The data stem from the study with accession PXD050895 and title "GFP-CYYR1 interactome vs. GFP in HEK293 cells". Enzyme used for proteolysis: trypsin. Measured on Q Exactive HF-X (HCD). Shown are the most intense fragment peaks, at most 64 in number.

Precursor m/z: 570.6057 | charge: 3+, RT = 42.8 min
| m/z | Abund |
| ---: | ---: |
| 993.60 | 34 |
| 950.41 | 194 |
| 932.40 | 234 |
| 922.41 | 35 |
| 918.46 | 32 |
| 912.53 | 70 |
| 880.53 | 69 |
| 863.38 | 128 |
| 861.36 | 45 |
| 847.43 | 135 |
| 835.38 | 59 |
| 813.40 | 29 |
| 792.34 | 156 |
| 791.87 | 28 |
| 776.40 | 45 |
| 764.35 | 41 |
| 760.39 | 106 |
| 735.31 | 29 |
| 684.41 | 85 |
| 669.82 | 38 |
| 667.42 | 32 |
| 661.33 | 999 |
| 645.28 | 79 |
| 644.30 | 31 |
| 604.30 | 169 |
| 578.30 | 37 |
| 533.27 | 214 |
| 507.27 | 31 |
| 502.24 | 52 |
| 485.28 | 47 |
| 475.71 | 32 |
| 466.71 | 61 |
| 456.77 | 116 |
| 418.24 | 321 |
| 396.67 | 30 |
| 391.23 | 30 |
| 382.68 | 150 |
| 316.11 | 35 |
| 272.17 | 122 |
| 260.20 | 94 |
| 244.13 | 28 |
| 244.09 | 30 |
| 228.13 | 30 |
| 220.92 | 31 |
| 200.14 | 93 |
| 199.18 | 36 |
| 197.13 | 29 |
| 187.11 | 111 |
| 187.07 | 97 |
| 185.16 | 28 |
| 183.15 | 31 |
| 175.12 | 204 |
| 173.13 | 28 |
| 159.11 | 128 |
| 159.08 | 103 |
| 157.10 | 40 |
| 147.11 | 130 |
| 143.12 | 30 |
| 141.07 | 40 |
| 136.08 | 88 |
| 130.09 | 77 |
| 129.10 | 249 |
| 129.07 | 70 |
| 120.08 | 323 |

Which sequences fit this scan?
AGGGRDMFASVGADGSVR, probability 99%

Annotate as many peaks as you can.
{"175.12": "y1", "418.24": "y4", "533.27": "y5", "604.30": "y6", "661.33": "y7", "760.39": "y8", "847.43": "y9", "918.46": "y10", "129.07": "b2", "645.28": "b7", "792.34": "b8", "396.67": "b8 2+", "863.38": "b9", "950.41": "b10", "475.71": "b10 2+", "644.30": "y7-NH3", "932.40": "b10-H2O", "466.71": "b10-H2O 2+", "764.35": "a8", "835.38": "a9", "922.41": "a10", "129.10": "internal VG-CO", "141.07": "internal AS-H2O", "157.10": "internal VG", "159.08": "internal AS", "159.11": "internal SV-CO", "187.07": "internal AD", "187.11": "internal SV", "228.13": "internal VGA", "244.09": "internal GAD", "244.13": "internal SVG", "120.08": "F immonium"}